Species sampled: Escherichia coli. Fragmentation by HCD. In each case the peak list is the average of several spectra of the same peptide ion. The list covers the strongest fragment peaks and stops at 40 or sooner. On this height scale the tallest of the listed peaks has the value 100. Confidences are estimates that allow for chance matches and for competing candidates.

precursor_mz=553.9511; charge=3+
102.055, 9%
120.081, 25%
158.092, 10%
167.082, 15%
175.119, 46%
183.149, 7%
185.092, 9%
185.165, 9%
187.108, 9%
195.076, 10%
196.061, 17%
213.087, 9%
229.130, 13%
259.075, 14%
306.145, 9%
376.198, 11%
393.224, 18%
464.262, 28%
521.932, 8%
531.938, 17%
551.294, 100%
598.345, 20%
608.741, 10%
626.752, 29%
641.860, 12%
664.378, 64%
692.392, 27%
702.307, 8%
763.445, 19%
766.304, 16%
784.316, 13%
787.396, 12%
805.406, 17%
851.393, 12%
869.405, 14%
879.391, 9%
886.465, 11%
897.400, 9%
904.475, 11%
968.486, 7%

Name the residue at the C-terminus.
Arginine (R)

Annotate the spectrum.
175.119 [y(1) +R] | 393.224 [y(3) +FA] | 464.262 [y(4) +A] | 551.294 [y(5) +S] | 664.378 [y(6) +I] | 763.445 [y(7) +V] | 784.316 [b(7)] | 897.400 [b(8) +L] | 158.092 [y(1)-NH3] | 229.130 [y(2)-NH3] | 376.198 [y(3)-NH3] | 766.304 [b(7)-H2O] | 879.391 [b(8)-H2O] | 869.405 [a(8)] | 167.082 [int SP-H2O] | 185.092 [int SP] | 306.145 [int SAF] | 120.081 [F immonium]

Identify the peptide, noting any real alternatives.
1. EM(ox)TSPLSLVISAFAR with a sodium ion in place of a proton (+21.982 Da); the site is not settled (prob. 99%)